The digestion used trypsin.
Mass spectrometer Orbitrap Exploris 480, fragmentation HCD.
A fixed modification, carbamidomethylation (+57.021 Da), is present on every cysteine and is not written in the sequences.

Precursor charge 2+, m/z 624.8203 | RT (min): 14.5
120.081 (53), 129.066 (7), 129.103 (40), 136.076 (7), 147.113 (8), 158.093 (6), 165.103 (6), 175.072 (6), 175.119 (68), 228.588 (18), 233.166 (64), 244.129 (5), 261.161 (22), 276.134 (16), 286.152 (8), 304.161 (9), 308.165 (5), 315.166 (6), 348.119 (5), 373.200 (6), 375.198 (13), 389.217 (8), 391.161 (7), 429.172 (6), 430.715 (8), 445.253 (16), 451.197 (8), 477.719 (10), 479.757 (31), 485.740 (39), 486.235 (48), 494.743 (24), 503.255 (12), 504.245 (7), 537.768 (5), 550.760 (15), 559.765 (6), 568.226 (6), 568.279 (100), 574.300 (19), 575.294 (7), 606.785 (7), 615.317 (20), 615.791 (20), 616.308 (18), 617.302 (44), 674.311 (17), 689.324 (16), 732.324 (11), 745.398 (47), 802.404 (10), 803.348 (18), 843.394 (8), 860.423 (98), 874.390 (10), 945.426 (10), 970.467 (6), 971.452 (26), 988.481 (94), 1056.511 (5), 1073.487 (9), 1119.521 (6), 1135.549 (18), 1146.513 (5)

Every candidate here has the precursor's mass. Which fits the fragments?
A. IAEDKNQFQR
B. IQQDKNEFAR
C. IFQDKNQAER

C (IFQDKNQAER). Tally of matched b and y ions: 4 for A, 5 for B and 17 for C.

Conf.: 99%
What each peak is: y9++ at 568.279, y7+ at 860.423, y8+ at 988.481, y1+ at 175.119, a2+ at 233.166, imm F at 120.081, b4-H2O+ at 486.235, y6+ at 745.398, y5+ at 617.302, y8-H2O++ at 485.740, y8-NH3+ at 971.452, y8++ at 494.743, b2+ at 261.161, b5-NH3+ at 615.317, y9+ at 1135.549, precursor-NH3++ at 616.308, internal-FQ at 276.134, y3+ at 375.198, y4+ at 503.255, y2+ at 304.161, b3+ at 389.217, y7++ at 430.715, y2-H2O+ at 286.152, y7-NH3+ at 843.394, b4+ at 504.245, internal-FQD at 391.161, y8-H2O+ at 970.467, y6++ at 373.200, y9-NH3++ at 559.765, y1-NH3+ at 158.093, b9-H2O+ at 1056.511, internal-DK at 244.129, b5-NH3++ at 308.165, b9++ at 537.768